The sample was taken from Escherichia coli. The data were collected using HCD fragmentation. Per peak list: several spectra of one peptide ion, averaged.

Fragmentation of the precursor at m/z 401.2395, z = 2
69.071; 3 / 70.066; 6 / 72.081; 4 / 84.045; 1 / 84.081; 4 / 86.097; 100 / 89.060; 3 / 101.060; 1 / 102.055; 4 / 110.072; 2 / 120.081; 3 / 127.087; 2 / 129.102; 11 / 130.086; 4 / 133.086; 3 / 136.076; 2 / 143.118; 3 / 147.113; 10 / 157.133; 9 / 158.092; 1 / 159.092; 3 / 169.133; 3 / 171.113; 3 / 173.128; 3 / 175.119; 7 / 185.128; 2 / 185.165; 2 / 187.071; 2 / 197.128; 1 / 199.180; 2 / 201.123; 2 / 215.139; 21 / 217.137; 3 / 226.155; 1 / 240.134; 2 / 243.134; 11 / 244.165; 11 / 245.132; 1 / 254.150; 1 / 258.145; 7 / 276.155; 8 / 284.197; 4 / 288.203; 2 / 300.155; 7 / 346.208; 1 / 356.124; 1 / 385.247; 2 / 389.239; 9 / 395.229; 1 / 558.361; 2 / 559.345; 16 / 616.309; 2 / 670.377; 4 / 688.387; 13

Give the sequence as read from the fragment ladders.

A neutral mass of 800.464 Da follows from the precursor at m/z 401.2395 with charge 2+.

y ladder, read from the C-terminal end, beginning with water plus a proton (19.018):
y1 147.113: +128.095 = K
y2 276.155: +129.042 = E
y3 389.239: +113.084 = L/I
y5 559.345: +170.106 = a mass that would fit A + V, or G + L/I
y6 688.387: +129.042 = E
What remains between the final y ion and the whole peptide (MH+)? 113.08 = L/I

The b series is read from the N-terminus and starts from a proton (1.007):
b2 243.134: +242.127 = a mass that would fit E + L/I, or K + N
b3 300.155: +57.021 = G

Across the two ladders, b 300.155 to the complement of y 389.239: 113.09 = L/I

With a calculated mass of 800.464 Da, IEGILEK is the matched peptide. The mass differences alone cannot distinguish L from I.

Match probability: 99%
Assigned peaks:
86.10 → L/I immonium
215.14 → a2
559.35 → y5
688.39 → y6
129.10 → y1-18
243.13 → b2
147.11 → y1
389.24 → y3
276.16 → y2
258.15 → y2-18
300.16 → b3
284.20 → GIL internal
130.09 → y1-17
102.06 → E immonium
84.08 → K-17 immonium
670.38 → y6-18
171.11 → GI internal
143.12 → GI-28 internal
187.07 → EG internal
84.05 → E-18 immonium
395.23 → b4-18